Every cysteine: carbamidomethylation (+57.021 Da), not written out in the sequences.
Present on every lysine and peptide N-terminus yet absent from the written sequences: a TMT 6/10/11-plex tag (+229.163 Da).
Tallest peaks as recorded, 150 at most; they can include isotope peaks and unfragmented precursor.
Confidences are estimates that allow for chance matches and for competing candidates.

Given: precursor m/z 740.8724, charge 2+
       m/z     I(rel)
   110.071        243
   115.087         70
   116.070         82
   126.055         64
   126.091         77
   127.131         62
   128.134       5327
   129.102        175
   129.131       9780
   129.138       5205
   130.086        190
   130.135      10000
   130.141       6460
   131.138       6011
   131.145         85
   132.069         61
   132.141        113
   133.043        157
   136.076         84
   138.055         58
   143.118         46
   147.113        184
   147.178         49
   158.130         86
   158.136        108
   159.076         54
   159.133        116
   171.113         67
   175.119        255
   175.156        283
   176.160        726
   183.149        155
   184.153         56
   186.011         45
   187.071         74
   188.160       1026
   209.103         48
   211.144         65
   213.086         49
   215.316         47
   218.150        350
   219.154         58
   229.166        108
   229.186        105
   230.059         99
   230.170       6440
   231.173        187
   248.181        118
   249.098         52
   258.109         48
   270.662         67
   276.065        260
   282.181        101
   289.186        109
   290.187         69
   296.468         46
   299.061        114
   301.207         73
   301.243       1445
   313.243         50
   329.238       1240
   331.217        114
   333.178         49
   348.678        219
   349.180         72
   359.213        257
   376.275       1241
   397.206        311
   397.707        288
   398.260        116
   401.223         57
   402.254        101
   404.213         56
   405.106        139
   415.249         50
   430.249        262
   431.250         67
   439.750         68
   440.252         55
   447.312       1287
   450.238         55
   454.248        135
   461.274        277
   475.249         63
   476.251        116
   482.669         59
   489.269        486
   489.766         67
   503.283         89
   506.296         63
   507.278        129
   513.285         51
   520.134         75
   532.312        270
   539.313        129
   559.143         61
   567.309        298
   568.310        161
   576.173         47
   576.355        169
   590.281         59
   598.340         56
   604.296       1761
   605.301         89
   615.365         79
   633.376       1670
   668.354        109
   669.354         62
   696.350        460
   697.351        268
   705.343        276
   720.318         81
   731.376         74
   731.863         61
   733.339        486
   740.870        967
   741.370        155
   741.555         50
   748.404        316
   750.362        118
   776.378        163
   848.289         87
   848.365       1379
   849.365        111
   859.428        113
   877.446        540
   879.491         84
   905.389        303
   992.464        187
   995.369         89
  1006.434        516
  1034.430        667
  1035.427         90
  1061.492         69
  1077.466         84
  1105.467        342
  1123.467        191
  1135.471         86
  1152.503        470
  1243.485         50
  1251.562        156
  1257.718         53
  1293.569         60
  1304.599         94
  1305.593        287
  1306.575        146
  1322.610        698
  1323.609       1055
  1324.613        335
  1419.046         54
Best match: VCDEDGEAK, near certain
Modifications: only the fixed ones; Molecular formula: C55[13C]8H103N13[15N]2O23S; Theoretical neutral mass: 1479.7281 Da; Cleavages seen: 8 of 8; Protein match: Microtubule-actin cross-linking factor 1, isoforms 6/7 (MACF1, O94854); Residues: 714-722; Organism: Homo sapiens; Precursor neutral mass: 1479.730 Da; Order not shown by the fragments: none
Fragment assignments:
* 127.131 = reporter
* 128.134 = reporter
* 129.131 = reporter
* 129.138 = reporter
* 130.135 = reporter
* 130.141 = reporter
* 131.138 = reporter
* 131.145 = reporter
* 132.141 = reporter+i
* 133.043 = immonium C(cam)
* 159.076 = GE-CO internal
* 187.071 = GE internal
* 230.170 = whole tag
* 231.173 = whole tag+i
* 258.109 = GEA internal
* 276.065 = CD internal
* 301.243 = a1
* 329.238 = b1
* 376.275 = y1
* 405.106 = CDE internal
* 447.312 = y2
* 461.274 = a2
* 489.269 = b2
* 520.134 = CDED internal
* 576.355 = y3
* 604.296 = b3
* 605.301 = b3+i
* 615.365 = y4-H2O
* 633.376 = y4
* 705.343 = a4
* 731.376 = y5-NH3
* 731.863 = precursor-H2O²⁺
* 733.339 = b4
* 740.870 = precursor²⁺
* 741.370 = precursor²⁺+i
* 748.404 = y5
* 848.365 = b5
* 849.365 = b5+i
* 859.428 = y6-H2O
* 877.446 = y6
* 905.389 = b6
* 992.464 = y7
* 1006.434 = a7
* 1034.430 = b7
* 1035.427 = b7+i
* 1077.466 = a8
* 1105.467 = b8
* 1135.471 = y8-NH3
* 1152.503 = y8

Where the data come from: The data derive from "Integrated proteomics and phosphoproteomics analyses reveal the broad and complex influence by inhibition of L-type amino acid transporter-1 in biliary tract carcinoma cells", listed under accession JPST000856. The analysed material came from Homo sapiens. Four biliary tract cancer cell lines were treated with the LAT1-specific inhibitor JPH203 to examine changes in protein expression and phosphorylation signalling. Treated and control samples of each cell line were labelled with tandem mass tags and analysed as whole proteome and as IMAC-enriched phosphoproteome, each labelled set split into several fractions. Experimental condition: strain: KKU-100; material: biliary tract cancer cells; extract: whole proteome. Digested with trypsin. Measurements were performed with Q Exactive as the instrument.